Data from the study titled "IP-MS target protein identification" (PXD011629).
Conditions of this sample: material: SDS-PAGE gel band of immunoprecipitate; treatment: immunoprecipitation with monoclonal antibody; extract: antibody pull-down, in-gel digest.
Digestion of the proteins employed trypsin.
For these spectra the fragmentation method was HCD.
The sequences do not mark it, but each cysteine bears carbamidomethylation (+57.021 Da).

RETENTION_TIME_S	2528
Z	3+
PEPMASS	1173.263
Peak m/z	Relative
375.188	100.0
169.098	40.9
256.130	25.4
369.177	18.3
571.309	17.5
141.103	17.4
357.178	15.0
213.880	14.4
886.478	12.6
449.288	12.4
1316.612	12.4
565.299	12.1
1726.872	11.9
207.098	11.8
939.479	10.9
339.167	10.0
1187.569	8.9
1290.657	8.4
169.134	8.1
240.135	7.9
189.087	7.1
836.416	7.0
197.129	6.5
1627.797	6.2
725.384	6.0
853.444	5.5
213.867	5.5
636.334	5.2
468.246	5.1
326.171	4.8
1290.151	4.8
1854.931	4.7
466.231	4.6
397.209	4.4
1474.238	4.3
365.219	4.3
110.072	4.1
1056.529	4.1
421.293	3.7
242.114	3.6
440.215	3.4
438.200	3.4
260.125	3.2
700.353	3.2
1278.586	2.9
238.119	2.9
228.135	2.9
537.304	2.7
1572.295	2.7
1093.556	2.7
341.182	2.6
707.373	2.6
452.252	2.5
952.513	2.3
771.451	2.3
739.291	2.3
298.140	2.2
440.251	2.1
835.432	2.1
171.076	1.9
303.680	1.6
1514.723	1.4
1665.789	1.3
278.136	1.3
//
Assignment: VLVHPPQDGEDEPTLVQKEPVEAAPAAEPVPAST
Conf.: probable, 90%
Mods: none
Monoisotopic mass: 3516.7624 Da
Bond coverage: 16 of 33
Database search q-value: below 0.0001
From protein: ATP-dependent Clp protease proteolytic subunit, mitochondrial (CLPP, Q16740)
Position in protein: 244-277
Observed mass: 3516.767 Da
Order not fixed by the main ion series: V1-H4, P5-Q7, G9-D11, P13-T14, K18-E19, P20-A24, P25-A27, P29-V30, S33-T34
Marked peaks: 110.072 imm(H), 141.103 int(AP-CO), 169.098 int(AP), 169.134 int(PV-CO), 189.087 y2-H2O, 197.129 int(PV), 207.098 y2, 228.135 int(VQ), 238.119 int(PAS-H2O), 240.135 int(AAP), 256.130 int(PAS), 260.125 y3-H2O, 278.136 y3, 298.140 int(AEP), 326.171 int(EPV), 357.178 y4-H2O, 365.219 int(PVPA), 369.177 int(EAAP), 375.188 y4, 397.209 int(PVEA), 421.293 a4, 438.200 int(PPQD), 449.288 b4, 452.252 int(PVPAS), 466.231 int(PAAEP), 468.246 int(PVEAA), 565.299 int(PVEAAP), 571.309 y6, 700.353 y7, 771.451 b7, 886.478 b8, 939.479 y10, 1056.529 b19++, 1187.569 b11, 1290.151 b24++, 1290.657 b24++ M+1, 1316.612 b12, 1474.238 b28++, 1514.723 b14, 1572.295 b30++, 1627.797 b15, 1726.872 b16, 1854.931 b17